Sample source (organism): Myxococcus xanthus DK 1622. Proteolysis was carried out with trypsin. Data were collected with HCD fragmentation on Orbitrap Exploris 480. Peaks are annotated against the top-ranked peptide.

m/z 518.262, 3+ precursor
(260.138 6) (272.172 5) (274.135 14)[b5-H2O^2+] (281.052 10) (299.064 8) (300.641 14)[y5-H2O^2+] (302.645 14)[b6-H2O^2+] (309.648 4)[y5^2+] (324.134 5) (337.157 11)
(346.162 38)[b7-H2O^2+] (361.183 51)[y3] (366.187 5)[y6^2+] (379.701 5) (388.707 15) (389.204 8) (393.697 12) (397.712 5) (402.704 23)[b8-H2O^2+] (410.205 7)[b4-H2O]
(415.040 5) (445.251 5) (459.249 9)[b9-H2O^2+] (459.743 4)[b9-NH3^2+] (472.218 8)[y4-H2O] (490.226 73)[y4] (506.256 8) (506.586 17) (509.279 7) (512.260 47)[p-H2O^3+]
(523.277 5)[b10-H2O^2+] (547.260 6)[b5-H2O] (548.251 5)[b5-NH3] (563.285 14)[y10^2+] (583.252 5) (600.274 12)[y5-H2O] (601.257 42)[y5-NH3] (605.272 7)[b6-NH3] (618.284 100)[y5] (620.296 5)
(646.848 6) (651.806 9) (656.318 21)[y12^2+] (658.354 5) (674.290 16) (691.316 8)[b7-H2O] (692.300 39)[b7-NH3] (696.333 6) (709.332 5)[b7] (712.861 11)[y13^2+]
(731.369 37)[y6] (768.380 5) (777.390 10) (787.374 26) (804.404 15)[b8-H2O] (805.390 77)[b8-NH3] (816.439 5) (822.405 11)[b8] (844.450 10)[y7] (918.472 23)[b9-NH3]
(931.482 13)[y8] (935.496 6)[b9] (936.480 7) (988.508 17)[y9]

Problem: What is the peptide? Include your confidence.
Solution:
#1 QLGEHGSLLQEGER (confidence 99%)

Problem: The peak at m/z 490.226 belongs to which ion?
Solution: The peak at m/z 490.226 is the ion y4, which here means the last 4 residues (EGER), charge 1+.

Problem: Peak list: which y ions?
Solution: y3, y4, y5, y6, y7, y8, y9, y10, y12 and y13.

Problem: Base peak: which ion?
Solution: The peak at m/z 618.284 comes from y5, that is, the last 5 residues (QEGER), charge 1+.